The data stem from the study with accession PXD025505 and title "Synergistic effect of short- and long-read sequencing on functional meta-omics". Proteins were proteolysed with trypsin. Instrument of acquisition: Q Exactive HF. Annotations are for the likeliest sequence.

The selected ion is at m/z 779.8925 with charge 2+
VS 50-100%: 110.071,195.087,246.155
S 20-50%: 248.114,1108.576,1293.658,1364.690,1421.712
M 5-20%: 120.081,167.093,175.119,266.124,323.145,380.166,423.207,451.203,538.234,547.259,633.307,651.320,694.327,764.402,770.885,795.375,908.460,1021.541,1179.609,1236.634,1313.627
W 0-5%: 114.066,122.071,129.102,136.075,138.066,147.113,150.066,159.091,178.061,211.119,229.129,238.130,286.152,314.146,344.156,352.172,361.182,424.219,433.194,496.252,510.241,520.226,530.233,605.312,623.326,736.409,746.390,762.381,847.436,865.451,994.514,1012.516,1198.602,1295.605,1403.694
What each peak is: imm. H at 110.07, imm. F at 120.08, imm. W at 159.09, a2 at 167.09, y1 at 175.12, b2 at 195.09, y2-NH3 at 229.13, a3 at 238.13, y2 at 246.16, b3-H2O at 248.11, b3 at 266.12, b4 at 323.15, y3-NH3 at 344.16, a5 at 352.17, y3 at 361.18, b5 at 380.17, a6 at 423.21, b10-H2O(2+) at 424.22, b6-H2O at 433.19, b6 at 451.20, a7 at 510.24, b7-H2O at 520.23, y4-NH3 at 530.23, b7 at 538.23, y4 at 547.26, a8 at 623.33, b8-H2O at 633.31, b8 at 651.32, y5 at 694.33, a9 at 736.41, b9-H2O at 746.39, b9 at 764.40, precursor-H2O(2+) at 770.89, y6 at 795.38, b10-H2O at 847.44, b10 at 865.45, y7 at 908.46, b11-H2O at 994.51, b11 at 1012.52, y8 at 1021.54, y9 at 1108.58, y10 at 1179.61, b12 at 1198.60, y11 at 1236.63, y12 at 1293.66, b13-H2O at 1295.61, b13 at 1313.63, y13 at 1364.69, y14-H2O at 1403.69, y14 at 1421.71
Candidate sequences:
#1 HGAGGASILTFWDAR | 0.99
Modifications: none; Molecular formula: C70H103N21O20; Calculated mass: 1557.7688 Da; Intensity explained: 96%; Bonds covered: 14 of 14; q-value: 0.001